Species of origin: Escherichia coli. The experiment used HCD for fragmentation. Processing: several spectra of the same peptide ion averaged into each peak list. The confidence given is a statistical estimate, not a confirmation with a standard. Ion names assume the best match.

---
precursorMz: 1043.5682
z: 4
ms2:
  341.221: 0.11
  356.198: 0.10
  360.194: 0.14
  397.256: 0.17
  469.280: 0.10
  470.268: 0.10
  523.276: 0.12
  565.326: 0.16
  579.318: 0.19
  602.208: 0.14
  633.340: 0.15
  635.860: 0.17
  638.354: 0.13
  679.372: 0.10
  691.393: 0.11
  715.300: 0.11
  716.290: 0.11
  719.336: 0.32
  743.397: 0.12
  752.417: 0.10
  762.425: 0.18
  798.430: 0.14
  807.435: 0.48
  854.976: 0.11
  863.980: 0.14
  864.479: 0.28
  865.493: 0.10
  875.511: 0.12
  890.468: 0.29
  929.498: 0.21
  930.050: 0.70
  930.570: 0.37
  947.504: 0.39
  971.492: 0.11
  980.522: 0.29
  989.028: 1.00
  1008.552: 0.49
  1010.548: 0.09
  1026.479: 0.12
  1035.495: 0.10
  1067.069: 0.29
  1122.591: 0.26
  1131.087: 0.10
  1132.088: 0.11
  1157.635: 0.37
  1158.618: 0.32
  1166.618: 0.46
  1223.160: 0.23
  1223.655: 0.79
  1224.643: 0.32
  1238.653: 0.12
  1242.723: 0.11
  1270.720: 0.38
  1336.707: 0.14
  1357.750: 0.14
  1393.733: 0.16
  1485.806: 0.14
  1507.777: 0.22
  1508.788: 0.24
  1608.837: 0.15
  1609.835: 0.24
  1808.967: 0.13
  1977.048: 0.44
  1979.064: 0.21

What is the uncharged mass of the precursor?
First m/z − 1.00728, then × 4: 4170.244 Da.

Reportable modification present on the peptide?
Modifications to report: none.

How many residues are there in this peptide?
Residues: 40.

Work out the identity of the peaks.
int AQGV: 356.20
y3: 397.26
int PASLT: 470.27
b11++: 579.32
b5: 633.34
b12++: 635.86
b13++: 679.37
b14++: 743.40
b15-H2O++: 798.43
b15++: 807.44
b16-H2O++: 854.98
b16++: 863.98
b16++ M+1: 864.48
b8: 890.47
b9-H2O: 929.50
b9: 947.50
y19-NH3++: 980.52
y19++: 989.03
y9: 1008.55
y21++: 1067.07
y22-NH3++: 1122.59
y22++: 1131.09
b11: 1157.64
y23++: 1166.62
y24++: 1223.16
y11: 1223.66
y11 M+1: 1224.64
a12: 1242.72
b12: 1270.72
y12: 1336.71
b13: 1357.75
y13: 1393.73
b14: 1485.81
y14: 1507.78
y14 M+1: 1508.79
y15: 1608.84
y15 M+1: 1609.84
y17: 1808.97
y19: 1977.05

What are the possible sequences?
IERYAGSLGPLLSQQLIAQGVPASLTNGINTPDSQIAHLK (0.98)